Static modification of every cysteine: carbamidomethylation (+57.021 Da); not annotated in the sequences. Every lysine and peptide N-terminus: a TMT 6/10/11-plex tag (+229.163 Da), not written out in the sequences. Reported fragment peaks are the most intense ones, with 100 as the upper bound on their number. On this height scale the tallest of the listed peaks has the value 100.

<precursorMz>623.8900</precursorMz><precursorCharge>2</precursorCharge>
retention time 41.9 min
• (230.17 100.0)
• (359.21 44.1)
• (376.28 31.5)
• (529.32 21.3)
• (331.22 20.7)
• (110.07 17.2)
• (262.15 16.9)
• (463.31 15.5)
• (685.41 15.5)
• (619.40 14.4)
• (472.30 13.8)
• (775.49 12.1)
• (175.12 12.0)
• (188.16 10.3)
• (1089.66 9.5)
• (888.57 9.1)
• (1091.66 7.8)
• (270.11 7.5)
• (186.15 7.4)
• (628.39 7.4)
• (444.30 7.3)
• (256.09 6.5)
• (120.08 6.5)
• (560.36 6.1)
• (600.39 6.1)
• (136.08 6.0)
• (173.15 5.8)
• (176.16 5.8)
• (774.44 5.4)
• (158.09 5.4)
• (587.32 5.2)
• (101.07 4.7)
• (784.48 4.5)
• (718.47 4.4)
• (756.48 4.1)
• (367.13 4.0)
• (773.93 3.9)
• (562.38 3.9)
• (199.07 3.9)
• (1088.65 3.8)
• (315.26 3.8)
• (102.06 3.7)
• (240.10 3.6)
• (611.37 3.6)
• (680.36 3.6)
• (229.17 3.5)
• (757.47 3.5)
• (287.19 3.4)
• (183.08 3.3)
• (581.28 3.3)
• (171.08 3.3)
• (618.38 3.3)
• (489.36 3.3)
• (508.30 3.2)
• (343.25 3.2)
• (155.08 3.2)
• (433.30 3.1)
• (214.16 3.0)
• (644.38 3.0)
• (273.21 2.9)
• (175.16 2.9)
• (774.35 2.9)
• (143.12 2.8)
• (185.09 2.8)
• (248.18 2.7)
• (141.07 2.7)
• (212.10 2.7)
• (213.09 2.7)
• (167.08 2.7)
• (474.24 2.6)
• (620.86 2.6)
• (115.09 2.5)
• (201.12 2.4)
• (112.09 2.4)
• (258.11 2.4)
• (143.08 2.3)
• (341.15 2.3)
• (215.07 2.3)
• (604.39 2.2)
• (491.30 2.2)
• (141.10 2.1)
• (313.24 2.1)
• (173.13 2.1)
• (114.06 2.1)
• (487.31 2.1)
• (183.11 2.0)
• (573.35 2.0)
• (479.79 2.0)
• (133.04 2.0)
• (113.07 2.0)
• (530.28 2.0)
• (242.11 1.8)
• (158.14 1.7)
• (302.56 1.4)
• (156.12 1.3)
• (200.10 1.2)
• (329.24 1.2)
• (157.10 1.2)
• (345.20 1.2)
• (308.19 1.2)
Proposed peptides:
1. EIGVGVSK | 0.90
Molecular formula: C50[13C]8H101N11[15N]2O16; Calculated monoisotopic mass: 1245.7698 Da; Mass error: -3.5 ppm; Protein: Fibrillin-1 (Fbn1, Q61554); Measured neutral mass: 1245.765 Da; Peptide ends: one end was not made by the enzyme; Order not shown by the fragments: none
Annotation: 230.17 [intact tag] | 359.21 [b1] | 376.28 [y1] | 529.32 [b3] | 331.22 [a1] | 463.31 [y2] | 685.41 [b5] | 619.40 [y4] | 472.30 [b2] | 775.49 [y6] | 888.57 [y7] | 628.39 [b4] | 444.30 [a2] | 600.39 [a4] | 784.48 [b6] | 718.47 [y5] | 756.48 [a6] | 562.38 [y3] | 102.06 [imm(E)] | 757.47 [y6-H2O]

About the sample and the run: Taxon: Mus musculus. Recorded for this sample: material: skeletal muscle. Protein cleavage by trypsin. Data acquired on Q Exactive HF.